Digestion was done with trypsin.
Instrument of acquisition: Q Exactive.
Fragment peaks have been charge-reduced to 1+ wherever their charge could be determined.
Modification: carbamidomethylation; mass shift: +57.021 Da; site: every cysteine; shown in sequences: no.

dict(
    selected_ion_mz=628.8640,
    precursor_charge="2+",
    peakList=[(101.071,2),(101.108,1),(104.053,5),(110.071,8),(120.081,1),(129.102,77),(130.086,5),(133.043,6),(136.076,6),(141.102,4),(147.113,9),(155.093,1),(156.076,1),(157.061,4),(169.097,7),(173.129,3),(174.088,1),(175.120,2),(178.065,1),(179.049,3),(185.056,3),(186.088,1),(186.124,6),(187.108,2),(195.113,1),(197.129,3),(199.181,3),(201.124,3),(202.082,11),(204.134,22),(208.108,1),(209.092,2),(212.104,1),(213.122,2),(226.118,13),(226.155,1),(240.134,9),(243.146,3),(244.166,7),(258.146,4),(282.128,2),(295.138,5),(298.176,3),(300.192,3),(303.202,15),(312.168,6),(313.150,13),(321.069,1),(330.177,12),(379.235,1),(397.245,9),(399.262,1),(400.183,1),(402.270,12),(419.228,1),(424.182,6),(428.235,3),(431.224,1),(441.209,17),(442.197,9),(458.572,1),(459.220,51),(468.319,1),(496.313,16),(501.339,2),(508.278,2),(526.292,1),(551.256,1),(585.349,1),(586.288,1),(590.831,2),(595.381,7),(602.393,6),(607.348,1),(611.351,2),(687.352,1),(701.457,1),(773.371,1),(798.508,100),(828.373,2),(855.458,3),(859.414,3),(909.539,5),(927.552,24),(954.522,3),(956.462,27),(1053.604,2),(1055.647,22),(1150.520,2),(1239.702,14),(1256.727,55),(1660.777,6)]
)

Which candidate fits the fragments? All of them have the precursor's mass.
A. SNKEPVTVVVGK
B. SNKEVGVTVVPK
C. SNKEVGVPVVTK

Best fit: A

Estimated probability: 99%
Peak identities: y1 = 147.113, y2 = 204.134, y3 = 303.202, y4 = 402.270, y5 = 501.339, y6 = 602.393, y7 = 701.457, y8 = 798.508, y9 = 927.552, y10 = 1055.647, y11²⁺ = 585.349, b2 = 202.082, b3 = 330.177, b4 = 459.220, b8 = 855.458, b8²⁺ = 428.235, b9 = 954.522, b10 = 1053.604, y1-H2O = 129.102, y1-NH3 = 130.086, y2-H2O = 186.124, y2-NH3 = 187.108, y9-H2O = 909.539, b2-NH3 = 185.056, b3-H2O = 312.168, b3-NH3 = 313.150, b4-H2O = 441.209, b4-NH3 = 442.197, b8-H2O²⁺ = 419.228, a2 = 174.088, a4 = 431.224, parent = 1256.727, internal-VT-CO = 173.129, internal-PV = 197.129, internal-VT = 201.124, internal-KE-H2O = 240.134, internal-NK = 243.146, internal-KE = 258.146, internal-PVT = 298.176, internal-VTV = 300.192, internal-PVTV = 397.245, internal-VTVV = 399.262, internal-PVTVV = 496.313, internal-PVTVVV = 595.381, imm K = 101.108